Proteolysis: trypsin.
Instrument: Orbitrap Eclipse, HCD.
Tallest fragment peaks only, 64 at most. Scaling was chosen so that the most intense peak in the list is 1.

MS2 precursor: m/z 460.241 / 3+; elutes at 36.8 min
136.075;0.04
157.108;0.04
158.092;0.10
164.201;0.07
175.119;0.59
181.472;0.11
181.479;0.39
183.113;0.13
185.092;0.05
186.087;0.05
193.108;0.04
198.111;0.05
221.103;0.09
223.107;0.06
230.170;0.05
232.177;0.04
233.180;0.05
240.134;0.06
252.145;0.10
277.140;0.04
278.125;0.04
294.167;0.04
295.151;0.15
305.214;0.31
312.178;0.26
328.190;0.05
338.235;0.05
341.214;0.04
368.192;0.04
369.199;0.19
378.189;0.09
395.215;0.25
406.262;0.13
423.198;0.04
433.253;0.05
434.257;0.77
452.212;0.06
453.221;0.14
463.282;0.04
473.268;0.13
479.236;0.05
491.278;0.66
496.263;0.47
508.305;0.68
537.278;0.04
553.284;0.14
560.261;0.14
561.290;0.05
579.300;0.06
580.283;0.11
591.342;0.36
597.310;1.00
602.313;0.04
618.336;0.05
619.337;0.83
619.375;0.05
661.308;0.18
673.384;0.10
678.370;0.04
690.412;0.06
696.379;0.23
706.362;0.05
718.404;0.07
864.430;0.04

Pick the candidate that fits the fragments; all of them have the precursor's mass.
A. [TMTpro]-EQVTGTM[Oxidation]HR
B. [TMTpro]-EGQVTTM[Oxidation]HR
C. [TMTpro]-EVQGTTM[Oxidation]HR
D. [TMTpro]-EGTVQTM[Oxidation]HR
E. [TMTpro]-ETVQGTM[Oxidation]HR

Selected: B, [TMTpro]-EGQVTTM[Oxidation]HR. The b and y ion matches total 4 for A, 8 for B, 6 for C, 5 for D and 4 for E.

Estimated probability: 99%
Fragment ions:
175.119  y1
312.178  y2
560.261  y4
661.308  y5
434.257  b1
491.278  b2
619.337  b3
718.404  b4
157.108  y1-H2O
158.092  y1-NH3
294.167  y2-H2O
295.151  y2-NH3
395.215  y3-CH4SO
496.263  y4-CH4SO
597.310  y5-CH4SO
696.379  y6-CH4SO
473.268  b2-H2O
602.313  b3-NH3
406.262  a1
463.282  a2
591.342  a3
690.412  a4
186.087  int GQ
305.214  intact tag